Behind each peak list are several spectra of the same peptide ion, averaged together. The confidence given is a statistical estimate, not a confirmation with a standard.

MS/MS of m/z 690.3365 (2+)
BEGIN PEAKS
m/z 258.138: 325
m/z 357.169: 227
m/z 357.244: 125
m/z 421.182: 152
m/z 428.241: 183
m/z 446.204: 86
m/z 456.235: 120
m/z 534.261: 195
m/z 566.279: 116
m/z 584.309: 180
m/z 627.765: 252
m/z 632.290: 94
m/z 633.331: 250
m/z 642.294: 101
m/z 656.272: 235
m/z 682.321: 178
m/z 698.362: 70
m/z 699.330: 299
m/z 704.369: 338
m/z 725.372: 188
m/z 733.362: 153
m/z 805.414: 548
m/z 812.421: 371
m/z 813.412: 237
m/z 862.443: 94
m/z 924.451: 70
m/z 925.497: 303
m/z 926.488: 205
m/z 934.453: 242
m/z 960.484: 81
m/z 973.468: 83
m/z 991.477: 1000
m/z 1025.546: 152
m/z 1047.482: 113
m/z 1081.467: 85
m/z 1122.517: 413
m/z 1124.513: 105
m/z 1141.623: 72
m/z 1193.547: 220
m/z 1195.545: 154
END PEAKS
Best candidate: SVAMGETAVLMDR
Estimated probability: 0.99
Elemental formula: C56H98N16O20S2
Theoretical neutral mass: 1378.6585 Da
Matched intensity: 46%
Backbone bonds with an ion: 9 of 12
Order not shown by the fragments: S1-V2, M11-R13
Assignments: 258.138 is b3, 421.182 is y3, 446.204 is b5, 534.261 is y4, 633.331 is y5, 704.369 is y6, 805.414 is y7, 934.453 is y8, 973.468 is y9-H2O, 991.477 is y9, 1122.517 is y10, 1193.547 is y11

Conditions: organism=Zea mays. Fragmentation technique: CID.